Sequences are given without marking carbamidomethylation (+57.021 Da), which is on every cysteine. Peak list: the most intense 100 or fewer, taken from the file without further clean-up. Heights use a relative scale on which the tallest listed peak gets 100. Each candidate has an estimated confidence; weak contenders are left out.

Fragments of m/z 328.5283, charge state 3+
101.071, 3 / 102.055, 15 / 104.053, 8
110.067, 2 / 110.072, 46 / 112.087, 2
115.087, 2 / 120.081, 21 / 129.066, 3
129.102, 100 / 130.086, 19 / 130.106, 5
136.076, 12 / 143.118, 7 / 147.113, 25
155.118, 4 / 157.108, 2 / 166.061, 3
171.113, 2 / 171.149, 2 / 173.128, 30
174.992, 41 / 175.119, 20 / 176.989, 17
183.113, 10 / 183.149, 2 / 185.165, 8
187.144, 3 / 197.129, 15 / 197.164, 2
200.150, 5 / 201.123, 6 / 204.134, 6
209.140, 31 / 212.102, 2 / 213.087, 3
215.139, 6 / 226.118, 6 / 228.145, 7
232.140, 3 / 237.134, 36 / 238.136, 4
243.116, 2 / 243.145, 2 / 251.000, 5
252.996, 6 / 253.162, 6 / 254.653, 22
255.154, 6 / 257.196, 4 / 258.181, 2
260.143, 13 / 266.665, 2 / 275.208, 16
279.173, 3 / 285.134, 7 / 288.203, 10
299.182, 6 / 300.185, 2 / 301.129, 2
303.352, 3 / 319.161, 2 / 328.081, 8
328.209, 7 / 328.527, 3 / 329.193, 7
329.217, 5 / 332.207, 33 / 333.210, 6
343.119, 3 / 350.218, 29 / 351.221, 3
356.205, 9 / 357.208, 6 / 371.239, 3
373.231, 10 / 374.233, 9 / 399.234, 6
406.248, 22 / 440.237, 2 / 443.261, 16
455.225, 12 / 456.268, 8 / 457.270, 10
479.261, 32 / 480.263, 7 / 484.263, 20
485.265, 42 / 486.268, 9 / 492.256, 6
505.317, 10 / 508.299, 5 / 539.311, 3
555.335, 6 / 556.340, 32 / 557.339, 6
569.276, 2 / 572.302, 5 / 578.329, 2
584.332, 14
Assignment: HVLEVMKK (confidence 99%)
PTMs: none
Chemical formula: C44H78N12O11S
Precursor mass error: -0.3 ppm
Share of listed intensity explained: 43%
Bonds covered: 6 of 7
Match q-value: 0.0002
Order taken from the database: H1-V2
Fragment matches:
imm E 102.055
imm M 104.053
b2-H2O++ 110.067
imm H 110.072
y1-H2O 129.102
y1-NH3 130.086
y1-H2O isotope 130.106
y1 147.113
a2 209.140
b2 237.134
b2 isotope 238.136
y4++ 253.162
y2-H2O 257.196
y2-NH3 258.181
y2 275.208
precursor+++ 328.527
b3-H2O 332.207
b3-H2O isotope 333.210
b3 350.218
b3 isotope 351.221
y3 406.248
b4 479.261
b4 isotope 480.263
y4 505.317
b5 578.329

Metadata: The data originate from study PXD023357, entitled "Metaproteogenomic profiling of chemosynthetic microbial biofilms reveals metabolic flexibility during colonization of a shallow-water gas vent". Conditions of this sample: organism: microbial mat metagenome (Epsilon- and Gammaproteobacteria); material: filamentous microbial biofilm; setting: shallow-water marine gas vent, about 3 m depth; extract: total protein, Laemmli buffer and urea, in-gel trypsin digest; method: label-free nanoLC-MS/MS, C18, Q Exactive HF, data-dependent acquisition. Digested with trypsin.